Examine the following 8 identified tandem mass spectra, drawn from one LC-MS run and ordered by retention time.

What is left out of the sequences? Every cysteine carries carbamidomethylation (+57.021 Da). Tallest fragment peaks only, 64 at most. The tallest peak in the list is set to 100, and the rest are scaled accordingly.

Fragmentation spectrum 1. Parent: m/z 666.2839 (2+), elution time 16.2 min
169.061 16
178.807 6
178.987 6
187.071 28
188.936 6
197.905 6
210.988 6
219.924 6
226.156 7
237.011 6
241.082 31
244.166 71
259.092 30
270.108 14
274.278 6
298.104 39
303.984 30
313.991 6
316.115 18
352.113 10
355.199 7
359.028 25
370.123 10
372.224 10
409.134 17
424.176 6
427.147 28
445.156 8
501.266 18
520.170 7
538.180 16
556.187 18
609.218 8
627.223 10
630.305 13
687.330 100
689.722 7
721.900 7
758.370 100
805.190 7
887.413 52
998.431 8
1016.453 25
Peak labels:
y2 +PK: 244.166
y3 +Q: 372.224
y4 +E: 501.266
y5 +E: 630.305
y6 +G: 687.330
y7 +A: 758.370
y8 +E: 887.413
y9 +E: 1016.453
b2 +EG: 187.071
b3 +E: 316.115
b4 +E: 445.156
y2-H2O: 226.156
y3-NH3: 355.199
b2-H2O: 169.061
b3-H2O: 298.104
b4-H2O: 427.147
b5-H2O: 556.187
b6-H2O: 627.223
int. EE-H2O: 241.082
int. EE: 259.092
Candidate sequences:
- EGEEEAGEEQPK, 0.99
Modified residues: none
Calculated monoisotopic mass: 1330.5525 Da
Taxon: Danio rerio

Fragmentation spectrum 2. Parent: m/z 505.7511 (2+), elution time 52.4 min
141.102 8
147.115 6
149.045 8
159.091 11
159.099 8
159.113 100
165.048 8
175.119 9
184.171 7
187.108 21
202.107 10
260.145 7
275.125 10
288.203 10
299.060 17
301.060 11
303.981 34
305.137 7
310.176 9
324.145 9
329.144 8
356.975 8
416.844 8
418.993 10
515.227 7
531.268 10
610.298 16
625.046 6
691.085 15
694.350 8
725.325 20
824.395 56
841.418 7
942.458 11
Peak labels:
y1 +K: 147.115
y2 +Y: 310.176
y4 +NW: 610.298
y5 +D: 725.325
y6 +V: 824.395
b2 +SV: 187.108
a2: 159.113
int. VDN: 329.144
int. VDNW: 515.227
immonium W: 159.091
Candidate sequences:
- SVVDNWYK, 0.99
Modified residues: none
Calculated monoisotopic mass: 1009.4869 Da
Taxon: Danio rerio

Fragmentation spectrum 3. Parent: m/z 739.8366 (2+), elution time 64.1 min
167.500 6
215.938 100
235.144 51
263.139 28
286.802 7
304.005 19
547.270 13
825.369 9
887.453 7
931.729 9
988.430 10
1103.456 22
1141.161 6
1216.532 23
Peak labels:
y5: 547.270
y7 +YD: 825.369
y8 +Y: 988.430
y9 +D: 1103.456
y10 +I: 1216.532
b2 +YV: 263.139
a2: 235.144
Candidate sequences:
- YVIDYYDGDIDK, 0.90
Modified residues: none
Calculated monoisotopic mass: 1477.6613 Da
Taxon: Danio rerio

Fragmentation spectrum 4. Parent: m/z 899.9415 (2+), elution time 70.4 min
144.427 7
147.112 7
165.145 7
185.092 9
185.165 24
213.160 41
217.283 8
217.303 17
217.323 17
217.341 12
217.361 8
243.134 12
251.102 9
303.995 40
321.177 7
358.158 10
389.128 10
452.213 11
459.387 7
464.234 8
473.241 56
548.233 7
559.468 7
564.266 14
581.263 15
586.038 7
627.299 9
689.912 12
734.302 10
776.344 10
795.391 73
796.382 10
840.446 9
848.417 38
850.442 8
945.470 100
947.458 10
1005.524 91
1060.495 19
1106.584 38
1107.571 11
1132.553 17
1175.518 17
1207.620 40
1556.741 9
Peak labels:
y1 +K: 147.112
y4 +SET: 464.234
y5 +Y: 627.299
y7 +PA: 795.391
y9 +PI: 1005.524
y10 +T: 1106.584
y11 +T: 1207.620
y14 +DSF: 1556.741
b2 +LE: 243.134
b3 +D: 358.158
b7-H2O: 776.344
int. PAYSE: 548.233
Candidate sequences:
- LEDSFTTPIPAYSETK, 0.99
Modified residues: none
Calculated monoisotopic mass: 1797.8673 Da
Taxon: Danio rerio

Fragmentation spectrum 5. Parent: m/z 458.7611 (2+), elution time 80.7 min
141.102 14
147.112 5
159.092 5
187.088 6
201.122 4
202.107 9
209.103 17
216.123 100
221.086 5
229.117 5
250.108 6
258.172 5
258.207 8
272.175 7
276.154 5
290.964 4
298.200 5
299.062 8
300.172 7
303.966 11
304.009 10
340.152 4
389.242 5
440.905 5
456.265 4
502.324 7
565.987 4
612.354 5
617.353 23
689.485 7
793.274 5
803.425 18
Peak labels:
y1 +K: 147.112
y2 +E: 276.154
y3 +L: 389.242
y4 +L: 502.324
y5 +D: 617.353
y6 +W: 803.425
b2 +LW: 300.172
a2: 272.175
immonium W: 159.092
Candidate sequences:
- LWDLLEK, 0.90
Modified residues: none
Calculated monoisotopic mass: 915.5066 Da

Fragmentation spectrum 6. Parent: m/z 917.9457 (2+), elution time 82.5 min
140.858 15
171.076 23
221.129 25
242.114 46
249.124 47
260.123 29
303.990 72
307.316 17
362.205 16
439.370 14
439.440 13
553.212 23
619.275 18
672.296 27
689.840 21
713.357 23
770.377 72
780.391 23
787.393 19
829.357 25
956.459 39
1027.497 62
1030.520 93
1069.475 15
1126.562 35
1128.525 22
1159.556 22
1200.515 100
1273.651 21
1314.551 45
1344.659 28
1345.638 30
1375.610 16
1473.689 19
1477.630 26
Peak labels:
y9: 1030.520
y10 +E: 1159.556
y13 +GGA: 1344.659
y14 +E: 1473.689
b2 +TF: 249.124
b3 +L: 362.205
y6-H2O: 787.393
a2: 221.129
Candidate sequences:
- TFLEGGAEPAGLTEWEK, 0.90
Modified residues: none
Calculated monoisotopic mass: 1833.8785 Da
Taxon: Danio rerio

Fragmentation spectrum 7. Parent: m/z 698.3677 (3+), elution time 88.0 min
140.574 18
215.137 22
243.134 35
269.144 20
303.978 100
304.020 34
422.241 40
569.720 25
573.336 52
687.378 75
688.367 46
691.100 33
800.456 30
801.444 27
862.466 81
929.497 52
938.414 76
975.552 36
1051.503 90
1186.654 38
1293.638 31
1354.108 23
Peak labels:
y5: 573.336
y6 +N: 687.378
y7 +I: 800.456
y8 +E: 929.497
b9: 938.414
b10 +I: 1051.503
b12 +LE: 1293.638
int. EI-CO: 215.137
int. EI: 243.134
Candidate sequences:
- SGLLHEGDEILEINGVEIR, 0.90
Modified residues: none
Calculated monoisotopic mass: 2092.0800 Da
Taxon: Danio rerio

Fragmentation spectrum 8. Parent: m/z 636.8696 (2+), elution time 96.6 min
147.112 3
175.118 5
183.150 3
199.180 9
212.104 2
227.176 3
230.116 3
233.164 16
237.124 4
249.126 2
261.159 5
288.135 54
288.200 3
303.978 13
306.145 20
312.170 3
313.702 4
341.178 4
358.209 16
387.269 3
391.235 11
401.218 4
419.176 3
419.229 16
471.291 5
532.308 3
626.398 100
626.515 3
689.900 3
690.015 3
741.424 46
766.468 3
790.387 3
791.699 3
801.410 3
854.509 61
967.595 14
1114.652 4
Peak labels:
y1 +R: 175.118
y2 +I: 288.200
y7: 741.424
y8 +L: 854.509
y9 +L: 967.595
b3 +AFS: 306.145
b4 +L: 419.229
b5 +L: 532.308
b3-H2O: 288.135
b4-H2O: 401.218
a4: 391.235
int. LL-CO: 199.180
int. LL: 227.176
Candidate sequences:
- AFSLLEPLGGIR, 0.90
Modified residues: none
Calculated monoisotopic mass: 1271.7238 Da
Taxon: Danio rerio

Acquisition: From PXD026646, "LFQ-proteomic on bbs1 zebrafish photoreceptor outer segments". In terms of species, the sample is from Danio rerio. Sample conditions: material: photoreceptor outer segments (retina); genotype: bbs1 knockout; time: adult, 5 months; extract: sucrose gradient enriched outer segments. Digest: trypsin. Recorded with HCD fragmentation (instrument: Q Exactive HF).